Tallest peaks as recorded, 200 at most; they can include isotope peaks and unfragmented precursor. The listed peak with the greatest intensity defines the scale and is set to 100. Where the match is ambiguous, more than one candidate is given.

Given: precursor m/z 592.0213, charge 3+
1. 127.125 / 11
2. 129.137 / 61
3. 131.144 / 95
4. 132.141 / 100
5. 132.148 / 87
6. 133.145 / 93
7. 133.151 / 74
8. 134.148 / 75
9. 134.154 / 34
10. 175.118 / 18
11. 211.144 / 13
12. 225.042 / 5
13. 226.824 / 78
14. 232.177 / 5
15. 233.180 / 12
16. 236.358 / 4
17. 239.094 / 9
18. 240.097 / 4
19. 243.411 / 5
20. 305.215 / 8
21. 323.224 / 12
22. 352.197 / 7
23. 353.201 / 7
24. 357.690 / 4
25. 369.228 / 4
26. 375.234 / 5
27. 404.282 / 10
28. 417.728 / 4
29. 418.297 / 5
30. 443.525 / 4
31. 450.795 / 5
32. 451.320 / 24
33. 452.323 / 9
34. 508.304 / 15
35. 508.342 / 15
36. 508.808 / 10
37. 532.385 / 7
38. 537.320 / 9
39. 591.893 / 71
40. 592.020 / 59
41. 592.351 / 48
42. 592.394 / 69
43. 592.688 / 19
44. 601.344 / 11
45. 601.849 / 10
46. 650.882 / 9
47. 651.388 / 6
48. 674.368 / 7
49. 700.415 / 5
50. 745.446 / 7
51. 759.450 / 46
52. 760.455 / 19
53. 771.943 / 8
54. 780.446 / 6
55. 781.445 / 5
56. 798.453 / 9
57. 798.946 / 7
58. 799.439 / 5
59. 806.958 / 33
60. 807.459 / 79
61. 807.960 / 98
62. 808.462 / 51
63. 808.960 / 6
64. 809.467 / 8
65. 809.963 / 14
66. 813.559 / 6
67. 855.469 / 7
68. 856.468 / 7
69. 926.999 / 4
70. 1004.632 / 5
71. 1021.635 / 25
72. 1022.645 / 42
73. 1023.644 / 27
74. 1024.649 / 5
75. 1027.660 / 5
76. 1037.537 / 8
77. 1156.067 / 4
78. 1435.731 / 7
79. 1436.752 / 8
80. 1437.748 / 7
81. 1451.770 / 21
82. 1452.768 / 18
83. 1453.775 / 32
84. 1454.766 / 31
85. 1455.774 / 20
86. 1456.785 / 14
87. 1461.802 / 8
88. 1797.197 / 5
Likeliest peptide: [TMTpro]-K[TMTpro]YDWVVSLR [secure]
Theoretical neutral mass: 1773.0434 Da
Mass error: -0.8 ppm
Explained intensity: 47%
Bonds covered: 7 of 8
Precursor neutral mass: 1773.042 Da
Explained peaks: 175.118 y1, 375.234 y3, 759.450 y6, 1037.537 y8, 450.795 b2^2, 508.304 b3^2, 601.344 b4^2, 650.882 b5^2, 700.415 b6^2, 856.468 y7-H2O, 592.020 parent^3, 305.215 tag ion, 127.125 reporter, 129.137 reporter, 131.144 reporter, 132.141 reporter, 132.148 reporter, 133.145 reporter, 133.151 reporter, 134.148 reporter, 134.154 reporter, 508.808 b3^2+i, 592.351 parent^3+i, 592.688 parent^3+2i, 601.849 b4^2+i, 651.388 b5^2+i, 760.455 y6+i

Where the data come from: Cleaved with trypsin. Measurements were performed with Orbitrap Fusion Lumos as the instrument.